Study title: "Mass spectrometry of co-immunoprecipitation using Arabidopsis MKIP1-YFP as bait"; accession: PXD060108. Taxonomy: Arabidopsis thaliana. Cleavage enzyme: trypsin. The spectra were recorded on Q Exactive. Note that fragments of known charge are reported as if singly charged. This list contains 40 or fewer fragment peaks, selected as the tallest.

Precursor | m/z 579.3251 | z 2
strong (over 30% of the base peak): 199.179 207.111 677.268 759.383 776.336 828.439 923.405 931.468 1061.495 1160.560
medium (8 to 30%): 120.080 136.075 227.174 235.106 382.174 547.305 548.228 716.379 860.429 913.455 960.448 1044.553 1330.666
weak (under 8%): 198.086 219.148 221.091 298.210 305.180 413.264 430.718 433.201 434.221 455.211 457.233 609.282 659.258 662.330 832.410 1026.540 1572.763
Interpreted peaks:
* 931.468 = y9
* 759.383 = y7
* 199.179 = a2
* 860.429 = y8
* 227.174 = b2
* 913.455 = y9-H2O
* 1044.553 = y10
* 547.305 = y5
* 457.233 = y9-H2O++
* 430.718 = y8++
* 434.221 = y4
* 305.180 = y3
* 662.330 = y6
* 298.210 = b3
* 1026.540 = y10-H2O
* 455.211 = internal-PDLE
Assignment: LLATPDLEASK
Match probability: 0.99
Other contenders: nothing close
Modifications: none
Calculated monoisotopic mass: 1156.6340 Da
Backbone bonds with an ion: 8 of 10
Measured neutral mass: 1156.636 Da